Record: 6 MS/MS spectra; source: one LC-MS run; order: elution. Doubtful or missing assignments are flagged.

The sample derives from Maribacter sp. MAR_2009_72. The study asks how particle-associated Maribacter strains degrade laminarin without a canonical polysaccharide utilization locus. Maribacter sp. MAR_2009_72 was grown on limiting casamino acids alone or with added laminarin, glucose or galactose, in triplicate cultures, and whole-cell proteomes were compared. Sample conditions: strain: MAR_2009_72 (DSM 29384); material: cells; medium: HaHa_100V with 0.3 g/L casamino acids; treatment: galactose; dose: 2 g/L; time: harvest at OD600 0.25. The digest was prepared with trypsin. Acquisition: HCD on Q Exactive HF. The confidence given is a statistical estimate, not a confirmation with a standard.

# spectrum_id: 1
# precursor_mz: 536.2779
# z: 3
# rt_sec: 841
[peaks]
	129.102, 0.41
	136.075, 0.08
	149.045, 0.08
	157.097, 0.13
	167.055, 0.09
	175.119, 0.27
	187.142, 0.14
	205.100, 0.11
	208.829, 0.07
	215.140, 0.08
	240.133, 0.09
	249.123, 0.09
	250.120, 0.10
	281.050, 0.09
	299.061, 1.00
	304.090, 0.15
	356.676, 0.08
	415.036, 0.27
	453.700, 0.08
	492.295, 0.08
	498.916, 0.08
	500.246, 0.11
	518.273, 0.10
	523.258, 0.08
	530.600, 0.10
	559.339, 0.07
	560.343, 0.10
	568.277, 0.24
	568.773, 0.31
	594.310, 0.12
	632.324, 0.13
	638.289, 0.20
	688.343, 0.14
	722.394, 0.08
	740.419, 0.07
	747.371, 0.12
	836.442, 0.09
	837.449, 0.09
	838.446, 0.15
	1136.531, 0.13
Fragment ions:
568.77: y10++
175.12: y1
638.29: y5
688.34: b12++
187.14: a2
1136.53: y10
747.37: y13++
530.60: parent-NH3+++
136.08: Imm-Y
215.14: b2
523.26: y4
Best candidate: LTQKPSAN[Deamidated]KDQYGR (prob. 0.60); LTQ[Deamidated]KPSANKDQYGR (prob. 0.35)
Precursor neutral mass: 1605.812 Da

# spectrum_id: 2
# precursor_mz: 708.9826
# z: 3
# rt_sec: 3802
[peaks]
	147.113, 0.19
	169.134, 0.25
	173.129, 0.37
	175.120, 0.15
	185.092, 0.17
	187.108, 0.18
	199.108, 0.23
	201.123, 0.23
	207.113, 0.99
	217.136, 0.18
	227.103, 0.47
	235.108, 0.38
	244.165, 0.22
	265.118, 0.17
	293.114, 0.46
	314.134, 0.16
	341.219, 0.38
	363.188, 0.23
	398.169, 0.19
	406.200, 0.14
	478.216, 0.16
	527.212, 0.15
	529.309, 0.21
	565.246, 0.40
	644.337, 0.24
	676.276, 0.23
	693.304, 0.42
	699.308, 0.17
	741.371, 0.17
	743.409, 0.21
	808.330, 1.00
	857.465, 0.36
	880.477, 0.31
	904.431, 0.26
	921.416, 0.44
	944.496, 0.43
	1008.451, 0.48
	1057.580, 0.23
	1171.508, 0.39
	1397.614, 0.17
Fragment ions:
808.33: y7
207.11: a2
1008.45: y9
227.10: internal PE
293.11: internal YE
921.42: y8
693.30: y6
565.25: y5
1171.51: y10
235.11: b2
173.13: internal LS-CO
363.19: y3
201.12: internal LS
199.11: internal PE-CO
676.28: y6-NH3
398.17: b3
147.11: y1
699.31: y12++
1397.61: y12
265.12: internal YE-CO
185.09: internal SP
478.22: y4
314.13: internal SPE
527.21: b4
406.20: internal YEL
Best candidate: SFYELSPEYSLDQSDTDK picked at isotope +1 (prob. 0.99)
PTMs: none
Chemical formula: C93H134N20O37
Monoisotopic mass: 2122.9219 Da
Precursor neutral mass: 2123.926 Da (M+1 peak)
Stretches of unproven order: S1-F2, L5-S6, P7-E8, T16-D17

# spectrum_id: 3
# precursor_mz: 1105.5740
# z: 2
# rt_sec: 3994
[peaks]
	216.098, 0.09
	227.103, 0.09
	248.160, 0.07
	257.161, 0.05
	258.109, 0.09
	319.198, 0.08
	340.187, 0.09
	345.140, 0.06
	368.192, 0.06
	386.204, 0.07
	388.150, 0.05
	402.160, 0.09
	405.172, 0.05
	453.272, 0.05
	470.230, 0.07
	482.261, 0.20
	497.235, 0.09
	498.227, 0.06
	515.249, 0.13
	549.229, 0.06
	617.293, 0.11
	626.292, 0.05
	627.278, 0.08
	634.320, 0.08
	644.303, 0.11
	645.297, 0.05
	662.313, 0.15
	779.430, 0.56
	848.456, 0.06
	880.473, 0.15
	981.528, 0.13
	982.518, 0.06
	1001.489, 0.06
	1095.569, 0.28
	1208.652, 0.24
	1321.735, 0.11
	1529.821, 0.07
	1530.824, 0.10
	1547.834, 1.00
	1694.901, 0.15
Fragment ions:
1547.83: y14
779.43: y7
1095.57: y10
1208.65: y11
482.26: y4
662.31: b6
1694.90: y15
880.47: y8
515.25: b5
981.53: y9
644.30: b6-H2O
1321.74: y12
1530.82: y14-H2O iso1
216.10: internal SQ
340.19: internal PEI
402.16: internal GSQE
227.10: internal PE
258.11: internal QE
497.24: b5-H2O
319.20: y3
634.32: a6
386.20: b4
1529.82: y14-H2O
248.16: y2
345.14: internal SQE
368.19: b4-H2O
1001.49: b9
453.27: internal PEIL
Best candidate: LGSQEFPEILNTTPSIYATK picked at isotope +1 (prob. 0.99)
PTMs: none
Chemical formula: C100H157N23O33
Monoisotopic mass: 2208.1314 Da
Precursor neutral mass: 2209.133 Da (M+1 peak)
Stretches of unproven order: L1-Q4, P7-E8, P14-I16, T19-K20

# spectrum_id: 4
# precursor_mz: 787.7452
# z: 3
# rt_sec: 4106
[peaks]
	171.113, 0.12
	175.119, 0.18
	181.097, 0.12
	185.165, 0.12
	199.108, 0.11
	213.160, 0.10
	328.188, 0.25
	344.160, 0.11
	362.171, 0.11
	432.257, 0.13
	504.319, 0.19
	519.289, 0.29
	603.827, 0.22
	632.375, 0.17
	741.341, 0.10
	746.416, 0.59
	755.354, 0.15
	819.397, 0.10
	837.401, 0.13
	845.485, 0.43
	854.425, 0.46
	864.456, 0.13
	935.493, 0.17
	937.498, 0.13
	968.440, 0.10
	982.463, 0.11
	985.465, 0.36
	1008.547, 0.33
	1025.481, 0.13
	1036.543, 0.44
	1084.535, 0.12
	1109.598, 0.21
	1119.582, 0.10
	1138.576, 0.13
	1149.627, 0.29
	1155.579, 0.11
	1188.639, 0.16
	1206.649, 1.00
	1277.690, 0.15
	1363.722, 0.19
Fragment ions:
1206.65: y11
746.42: y7
854.43: b8
845.49: y8
985.47: b9
1008.55: y9
519.29: y5
603.83: y11++
1109.60: y10
175.12: y1
632.38: y6
1188.64: y11-H2O
755.35: b7
1277.69: y12
432.26: y4
837.40: b8-NH3
1084.54: b10
171.11: internal VA
181.10: internal PT-H2O
344.16: internal PTY-H2O
362.17: internal PTY
199.11: internal PT
1155.58: b11
968.44: b9-NH3
Best candidate: LPDTNAE[Methyl]VMVAPTYVNLSSAVR (prob. 0.65); LPD[Methyl]TNAEVMVAPTYVNLSSAVR (prob. 0.15)
Precursor neutral mass: 2360.214 Da

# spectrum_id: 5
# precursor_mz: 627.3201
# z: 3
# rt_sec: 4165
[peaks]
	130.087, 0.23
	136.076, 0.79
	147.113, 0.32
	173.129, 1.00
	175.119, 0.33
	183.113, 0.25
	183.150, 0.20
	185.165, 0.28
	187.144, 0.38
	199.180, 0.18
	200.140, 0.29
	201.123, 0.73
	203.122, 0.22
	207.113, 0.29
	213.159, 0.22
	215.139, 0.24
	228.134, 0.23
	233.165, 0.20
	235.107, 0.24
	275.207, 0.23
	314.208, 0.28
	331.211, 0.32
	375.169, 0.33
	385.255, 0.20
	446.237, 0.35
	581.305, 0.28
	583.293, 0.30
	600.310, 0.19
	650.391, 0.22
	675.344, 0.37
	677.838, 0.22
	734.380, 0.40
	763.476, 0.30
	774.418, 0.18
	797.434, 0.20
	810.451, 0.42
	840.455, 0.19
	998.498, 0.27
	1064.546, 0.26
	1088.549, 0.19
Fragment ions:
375.17: b3
147.11: y1
200.14: a2
581.31: y11++
1064.55: y10
228.13: b2
130.09: y1-NH3
Best candidate: NLM[Oxidation]VPFPPSSPSMALFK picked at isotope +1 (prob. 0.60)
Precursor neutral mass: 1878.938 Da (M+1 peak)

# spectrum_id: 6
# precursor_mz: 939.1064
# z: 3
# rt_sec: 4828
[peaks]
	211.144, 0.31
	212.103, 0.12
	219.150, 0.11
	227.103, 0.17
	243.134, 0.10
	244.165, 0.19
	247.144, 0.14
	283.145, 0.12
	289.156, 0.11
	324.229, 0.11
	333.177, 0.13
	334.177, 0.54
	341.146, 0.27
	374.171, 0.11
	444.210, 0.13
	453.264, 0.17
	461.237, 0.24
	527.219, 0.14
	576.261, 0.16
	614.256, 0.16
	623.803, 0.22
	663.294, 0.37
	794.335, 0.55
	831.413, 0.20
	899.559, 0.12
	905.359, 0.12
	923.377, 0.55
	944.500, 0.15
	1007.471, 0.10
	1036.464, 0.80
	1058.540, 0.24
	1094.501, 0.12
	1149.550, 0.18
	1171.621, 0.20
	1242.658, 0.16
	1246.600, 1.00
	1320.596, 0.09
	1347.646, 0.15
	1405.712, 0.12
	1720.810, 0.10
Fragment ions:
1246.60: y11
1036.46: y9
794.34: y7
923.38: y8
334.18: b3
663.29: y6
211.14: internal PI
341.15: internal PNE
461.24: y4
623.80: y11++
1149.55: y10
227.10: internal PE
576.26: y5
614.26: internal PNEWS
1347.65: y12
333.18: y3
444.21: y4-NH3
905.36: y8-H2O
1094.50: b9
212.10: internal PN
374.17: internal PEF
324.23: internal PIL
1720.81: y15
243.13: internal LE
1007.47: b8
1320.60: b11
Best candidate: GLYFPNEWSPEFTPILEMSDQGEK picked at isotope +1 (prob. 0.99)
PTMs: none
Chemical formula: C129H184N28O41S
Monoisotopic mass: 2813.2894 Da
Precursor neutral mass: 2814.297 Da (M+1 peak)
Stretches of unproven order: G1-Y3, F4-W8, P10-E11, G22-K24